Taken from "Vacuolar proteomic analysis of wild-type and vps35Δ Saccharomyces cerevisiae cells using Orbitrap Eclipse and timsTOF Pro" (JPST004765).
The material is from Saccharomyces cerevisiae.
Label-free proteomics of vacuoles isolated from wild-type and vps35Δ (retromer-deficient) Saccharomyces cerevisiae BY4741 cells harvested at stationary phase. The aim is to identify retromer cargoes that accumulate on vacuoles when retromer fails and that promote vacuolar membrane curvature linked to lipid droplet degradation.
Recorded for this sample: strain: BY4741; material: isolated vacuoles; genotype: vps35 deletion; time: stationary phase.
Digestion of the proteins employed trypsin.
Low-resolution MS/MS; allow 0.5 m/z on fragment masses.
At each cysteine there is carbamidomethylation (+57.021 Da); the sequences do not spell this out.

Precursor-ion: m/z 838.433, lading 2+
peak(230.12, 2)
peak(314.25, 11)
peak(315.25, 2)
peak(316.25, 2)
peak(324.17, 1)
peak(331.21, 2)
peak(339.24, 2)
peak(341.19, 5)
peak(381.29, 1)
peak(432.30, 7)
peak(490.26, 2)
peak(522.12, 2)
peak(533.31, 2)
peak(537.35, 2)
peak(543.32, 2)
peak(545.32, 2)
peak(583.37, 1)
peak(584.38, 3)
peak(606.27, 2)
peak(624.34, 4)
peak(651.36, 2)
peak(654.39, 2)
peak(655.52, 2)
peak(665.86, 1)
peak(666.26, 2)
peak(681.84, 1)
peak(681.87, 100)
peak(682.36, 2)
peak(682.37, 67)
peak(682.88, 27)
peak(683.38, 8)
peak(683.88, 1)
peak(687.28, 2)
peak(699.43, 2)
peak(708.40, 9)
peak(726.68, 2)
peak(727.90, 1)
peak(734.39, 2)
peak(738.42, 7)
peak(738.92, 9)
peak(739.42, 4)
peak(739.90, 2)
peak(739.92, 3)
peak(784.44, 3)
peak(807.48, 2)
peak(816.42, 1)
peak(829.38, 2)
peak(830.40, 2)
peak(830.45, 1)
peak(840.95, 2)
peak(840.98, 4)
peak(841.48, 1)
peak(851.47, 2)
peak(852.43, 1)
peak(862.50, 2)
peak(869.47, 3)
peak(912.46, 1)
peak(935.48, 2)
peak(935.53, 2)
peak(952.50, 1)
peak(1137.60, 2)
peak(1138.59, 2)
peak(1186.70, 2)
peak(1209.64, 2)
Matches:
* SIIPQDSQVFEGTVR | very likely, 90%
Molecular formula: C73H118N20O25; Calculated monoisotopic mass: 1674.8577 Da; Share of listed intensity explained: 40%; Cleavages seen: 5 of 14; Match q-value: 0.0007; Protein: Metal resistance protein YCF1 (YCF1, P39109); Location: 1350-1364; Protein's organism: Saccharomyces cerevisiae; Measured neutral mass: 1674.851 Da; Peptide ends: one end was not made by the enzyme
Annotated peaks:
314.25  b3
432.30  y4
624.34  y11-H2O 2+
681.87  y12 2+
708.40  y6
738.42  y13 2+
869.47  b8